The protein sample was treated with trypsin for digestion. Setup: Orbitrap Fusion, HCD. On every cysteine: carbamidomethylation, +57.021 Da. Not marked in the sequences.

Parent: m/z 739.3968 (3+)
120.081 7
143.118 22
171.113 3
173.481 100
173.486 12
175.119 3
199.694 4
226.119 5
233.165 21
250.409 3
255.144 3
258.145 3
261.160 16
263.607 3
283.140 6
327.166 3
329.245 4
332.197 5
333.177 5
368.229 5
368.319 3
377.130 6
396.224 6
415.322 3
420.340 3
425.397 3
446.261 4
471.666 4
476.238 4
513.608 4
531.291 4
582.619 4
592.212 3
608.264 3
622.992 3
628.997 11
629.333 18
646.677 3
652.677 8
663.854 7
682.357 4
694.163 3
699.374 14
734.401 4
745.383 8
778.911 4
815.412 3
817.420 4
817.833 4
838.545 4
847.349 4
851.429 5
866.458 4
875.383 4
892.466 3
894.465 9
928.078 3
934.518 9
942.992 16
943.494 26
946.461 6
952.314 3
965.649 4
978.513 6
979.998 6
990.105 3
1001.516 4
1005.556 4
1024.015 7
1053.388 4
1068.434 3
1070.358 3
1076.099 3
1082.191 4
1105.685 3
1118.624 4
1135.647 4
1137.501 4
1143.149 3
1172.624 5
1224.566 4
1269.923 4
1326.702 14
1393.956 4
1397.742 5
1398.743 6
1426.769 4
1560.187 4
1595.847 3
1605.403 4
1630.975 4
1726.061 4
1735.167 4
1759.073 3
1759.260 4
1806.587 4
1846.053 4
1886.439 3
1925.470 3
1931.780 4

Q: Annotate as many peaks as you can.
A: imm F (120.081) | y1+ (175.119) | internal-APG (226.119) | a2+ (233.165) | b2+ (261.160) | internal-APGG (283.140) | b3+ (332.197) | y3-NH3+ (368.229) | internal-PGGAL (396.224) | y18+++ (628.997) | y18+++ 13C (629.333) | y19+++ (652.677) | y12++ (663.854) | y6+ (734.401) | y13++ (745.383) | y17++ (894.465) | y8+ (934.518) | y18++ (942.992) | y18++ 13C (943.494) | y19++ (978.513) | y9+ (1005.556) | y12+ (1326.702)

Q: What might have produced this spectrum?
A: FLAPGGALYPSHASIFMAPIR
Chance of being right: 0.99
Probably co-isolated: GISSSDISAPQLIESFHLADK/3 at m/z 739.05, with b2+ (171.113) | b3+ (258.145) | y3+ (333.177) | y4+ (446.261) | y7+ (817.420) | y8+ (946.461) | y10+ (1172.624) | y12+ (1397.742)